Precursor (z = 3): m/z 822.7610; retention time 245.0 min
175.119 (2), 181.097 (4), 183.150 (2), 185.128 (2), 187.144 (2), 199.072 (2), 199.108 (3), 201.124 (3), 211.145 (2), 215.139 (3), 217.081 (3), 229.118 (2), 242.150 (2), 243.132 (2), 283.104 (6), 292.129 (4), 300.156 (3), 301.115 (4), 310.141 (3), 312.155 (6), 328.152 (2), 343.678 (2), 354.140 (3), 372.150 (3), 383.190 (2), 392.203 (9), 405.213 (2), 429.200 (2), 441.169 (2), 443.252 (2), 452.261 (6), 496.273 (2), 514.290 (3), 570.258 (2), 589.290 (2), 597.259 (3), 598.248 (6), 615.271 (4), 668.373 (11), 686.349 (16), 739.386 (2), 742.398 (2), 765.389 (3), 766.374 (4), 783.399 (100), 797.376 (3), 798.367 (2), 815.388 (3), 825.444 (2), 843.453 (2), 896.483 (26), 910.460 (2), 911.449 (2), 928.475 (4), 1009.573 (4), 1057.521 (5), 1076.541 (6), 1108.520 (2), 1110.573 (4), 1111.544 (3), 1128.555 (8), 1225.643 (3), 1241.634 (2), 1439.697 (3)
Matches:
1) EGNASGVSLLEALDTILPPTRPTD [confident, 99%]
Modifications: none
Mass error: -1.5 ppm
Matched intensity: 80%
Bonds covered: 13 of 23
Species: Homo sapiens
Neutral mass: 2465.261 Da
Matched peaks:
| m/z | ion |
|---|---|
| 783.399 | y7 |
| 896.483 | y8 |
| 686.349 | y6 |
| 392.203 | y7++ |
| 1128.555 | b12 |
| 283.104 | b3-H2O |
| 598.248 | b7-NH3 |
| 452.261 | PPTR internal |
| 1057.521 | b11 |
| 766.374 | y7-NH3 |
| 615.271 | b7 |
| 1009.573 | y9 |
| 301.115 | b3 |
| 928.475 | b10 |
| 181.097 | PT-H2O internal |
| 597.259 | b7-H2O |
| 1439.697 | b15-H2O |
| 797.376 | b9-H2O |
| 765.389 | y7-H2O |
| 1225.643 | y11 |
| 215.139 | TI internal |
| 354.140 | b4-H2O |
| 300.156 | ALD internal |
| 372.150 | b4 |
| 815.388 | b9 |
| 201.124 | SL internal |
| 199.108 | PT internal |
| 217.081 | y2-H2O |
| 911.449 | b10-NH3 |
| 229.118 | LD internal |
| 910.460 | b10-H2O |
| 798.367 | b9-NH3 |
| 185.128 | AL internal |
| 243.132 | LE internal |
| 441.169 | b5-H2O |
| 589.290 | y5 |
| 429.200 | EALD internal |
| 211.145 | LP internal |
| 443.252 | SLLE internal |
| 183.150 | LP-CO internal |
| 187.144 | TI-CO internal |
| 343.678 | y6++ |
| 1241.634 | b13 |

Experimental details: Source organism: Homo sapiens. Sample details: material: cell line; strain: OVKATE. Peptides were fragmented with HCD.